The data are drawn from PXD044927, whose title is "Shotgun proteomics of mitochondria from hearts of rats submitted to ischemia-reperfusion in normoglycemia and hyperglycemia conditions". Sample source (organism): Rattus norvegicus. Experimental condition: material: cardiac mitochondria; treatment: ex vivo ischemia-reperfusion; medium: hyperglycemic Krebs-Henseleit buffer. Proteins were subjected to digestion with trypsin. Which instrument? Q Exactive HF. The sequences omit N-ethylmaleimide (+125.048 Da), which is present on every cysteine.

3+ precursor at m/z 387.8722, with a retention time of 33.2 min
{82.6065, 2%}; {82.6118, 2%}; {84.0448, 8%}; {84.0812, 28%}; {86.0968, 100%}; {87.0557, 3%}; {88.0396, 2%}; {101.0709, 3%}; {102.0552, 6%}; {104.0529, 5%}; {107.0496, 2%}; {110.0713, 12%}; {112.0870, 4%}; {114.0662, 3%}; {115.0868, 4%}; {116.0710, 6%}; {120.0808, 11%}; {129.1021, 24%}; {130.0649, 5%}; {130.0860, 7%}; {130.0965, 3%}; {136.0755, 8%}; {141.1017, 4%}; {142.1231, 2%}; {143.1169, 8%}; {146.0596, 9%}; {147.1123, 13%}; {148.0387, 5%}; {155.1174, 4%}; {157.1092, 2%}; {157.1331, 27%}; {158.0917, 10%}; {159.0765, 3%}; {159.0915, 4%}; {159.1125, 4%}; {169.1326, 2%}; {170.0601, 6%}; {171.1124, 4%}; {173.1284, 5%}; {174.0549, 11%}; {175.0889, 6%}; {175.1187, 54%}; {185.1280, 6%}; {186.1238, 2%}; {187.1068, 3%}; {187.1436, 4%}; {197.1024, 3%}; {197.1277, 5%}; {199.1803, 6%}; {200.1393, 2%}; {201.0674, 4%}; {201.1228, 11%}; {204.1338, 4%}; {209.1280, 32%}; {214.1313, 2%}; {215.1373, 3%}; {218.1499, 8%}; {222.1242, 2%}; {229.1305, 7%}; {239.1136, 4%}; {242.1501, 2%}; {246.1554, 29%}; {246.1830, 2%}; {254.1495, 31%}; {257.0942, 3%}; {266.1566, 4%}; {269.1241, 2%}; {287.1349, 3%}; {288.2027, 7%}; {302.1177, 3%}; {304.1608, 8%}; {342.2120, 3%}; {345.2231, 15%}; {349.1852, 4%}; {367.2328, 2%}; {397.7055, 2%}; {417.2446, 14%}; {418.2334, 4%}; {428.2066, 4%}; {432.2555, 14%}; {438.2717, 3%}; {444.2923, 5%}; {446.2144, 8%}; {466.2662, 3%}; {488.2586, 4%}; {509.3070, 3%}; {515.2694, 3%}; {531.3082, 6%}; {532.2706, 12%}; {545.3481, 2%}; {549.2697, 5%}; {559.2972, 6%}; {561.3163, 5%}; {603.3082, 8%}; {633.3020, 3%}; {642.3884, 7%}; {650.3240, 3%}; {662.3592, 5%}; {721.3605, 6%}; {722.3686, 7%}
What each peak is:
y1 +R	175.12
y2 +E	304.16
y3 +I	417.24
y3^2	209.13
y4 +D	532.27
y5 +A	603.31
b2 +GR	214.13
b4 +MT	446.21
b5 +L	559.30
y1-H2O	157.11
y1-NH3	158.09
y2-NH3	287.13
b2-NH3	197.10
b4-H2O	428.21
a5	531.31
immonium E-H2O	84.04
immonium L/I	86.10
immonium D	88.04
immonium E	102.06
immonium M	104.05
immonium R-NH3	112.09
Matches: {"GRMTLADIER": "confident, 99%"}
Modifications: none; Formula: C47H84N16O16S; Error: -2.1 ppm; Matched intensity: 37%; Backbone bonds with an ion: 7 of 9; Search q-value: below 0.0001; From protein: Electrogenic aspartate/glutamate antiporter SLC25A13, mitochondrial (Slc25a13, F1LZW6); Precursor neutral mass: 1160.595 Da